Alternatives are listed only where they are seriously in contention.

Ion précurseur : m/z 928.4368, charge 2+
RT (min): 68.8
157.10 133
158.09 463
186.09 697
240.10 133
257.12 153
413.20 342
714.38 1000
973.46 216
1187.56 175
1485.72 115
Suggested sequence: NAADPSLDVSGDPEDVVR
Estimated probability: 90%
PTMs: none
Formula: C76H122N22O32
Precursor mass error: -0.3 ppm
Bond coverage: 5 of 17
Neutral mass: 1854.859 Da
What each peak is:
  158.09 a2
  186.09 b2
  240.10 b3-NH3
  257.12 b3
  413.20 int(DPSL)
  714.38 y6
  973.46 y9
  1187.56 y11

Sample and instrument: The material is from Microbacterium sp. LEw-1055. Recorded for this sample: strain: Viu22. Enzyme used for proteolysis: trypsin. Data acquired on Q Exactive HF.